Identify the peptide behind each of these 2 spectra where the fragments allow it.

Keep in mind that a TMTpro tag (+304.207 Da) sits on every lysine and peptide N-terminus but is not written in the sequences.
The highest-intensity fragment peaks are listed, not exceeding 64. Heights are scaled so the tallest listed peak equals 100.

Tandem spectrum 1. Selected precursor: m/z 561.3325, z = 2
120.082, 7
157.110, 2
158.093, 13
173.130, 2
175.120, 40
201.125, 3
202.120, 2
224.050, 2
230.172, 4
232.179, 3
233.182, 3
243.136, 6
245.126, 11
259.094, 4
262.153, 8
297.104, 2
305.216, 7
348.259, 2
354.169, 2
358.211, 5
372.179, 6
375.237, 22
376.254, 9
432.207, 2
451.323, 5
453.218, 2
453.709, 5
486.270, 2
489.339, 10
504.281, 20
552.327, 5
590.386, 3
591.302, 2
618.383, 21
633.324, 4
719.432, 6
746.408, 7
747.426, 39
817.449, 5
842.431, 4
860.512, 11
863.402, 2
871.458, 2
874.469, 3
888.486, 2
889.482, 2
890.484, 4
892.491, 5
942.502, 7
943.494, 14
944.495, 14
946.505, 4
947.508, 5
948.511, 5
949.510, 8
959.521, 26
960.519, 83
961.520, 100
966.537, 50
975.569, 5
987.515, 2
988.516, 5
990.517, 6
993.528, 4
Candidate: ALEELSR (0.50); alternatively ALEEISR (0.50)
The I/L forms fit the peaks equally well.
Assigned peaks (best match): y(1)-H2O at 157.110, y(1)-NH3 at 158.093, y(1) at 175.120, y(2)-NH3 at 245.126, y(2) at 262.153, whole tag at 305.216, a(1) at 348.259, internal LEE-H2O at 354.169, y(3)-NH3 at 358.211, internal LEE at 372.179, y(3) at 375.237, b(1) at 376.254, y(4)-H2O at 486.270, b(2) at 489.339, y(4) at 504.281, parent-H2O++ at 552.327, a(3) at 590.386, b(3) at 618.383, y(5) at 633.324, a(4) at 719.432, y(6) at 746.408, b(4) at 747.426, b(5) at 860.512

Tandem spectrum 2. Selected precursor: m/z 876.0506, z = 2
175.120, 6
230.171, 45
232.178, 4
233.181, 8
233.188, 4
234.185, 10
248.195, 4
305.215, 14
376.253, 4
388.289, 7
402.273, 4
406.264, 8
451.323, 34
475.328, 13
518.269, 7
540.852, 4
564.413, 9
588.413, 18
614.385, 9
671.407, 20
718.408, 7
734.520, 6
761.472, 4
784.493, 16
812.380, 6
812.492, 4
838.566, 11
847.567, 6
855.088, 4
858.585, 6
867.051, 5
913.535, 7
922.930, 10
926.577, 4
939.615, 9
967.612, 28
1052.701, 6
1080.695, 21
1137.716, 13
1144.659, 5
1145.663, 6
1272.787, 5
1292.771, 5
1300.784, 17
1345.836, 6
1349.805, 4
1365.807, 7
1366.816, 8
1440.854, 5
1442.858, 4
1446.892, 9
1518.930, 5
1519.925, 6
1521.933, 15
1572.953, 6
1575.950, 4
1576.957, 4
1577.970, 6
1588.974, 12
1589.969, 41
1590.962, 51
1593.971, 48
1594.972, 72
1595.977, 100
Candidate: TKELGYK (0.75); alternatively TKEIGYK (0.20)
The I/L forms fit the peaks equally well.
Assigned peaks (best match): whole tag at 305.215, b(1) at 406.264, y(1) at 451.323, b(4)++ at 540.852, y(2) at 614.385, y(3) at 671.407, y(4) at 784.493, b(2) at 838.566, parent-H2O++ at 867.051, y(5) at 913.535, a(3) at 939.615, b(3) at 967.612, a(4) at 1052.701, b(4) at 1080.695, b(5) at 1137.716, a(6) at 1272.787, b(6) at 1300.784, y(6) at 1345.836

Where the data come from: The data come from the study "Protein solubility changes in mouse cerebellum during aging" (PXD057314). Sampled organism(s): Mus musculus. The protease used was trypsin. Acquisition details: instrument Orbitrap Exploris 480, fragmentation HCD.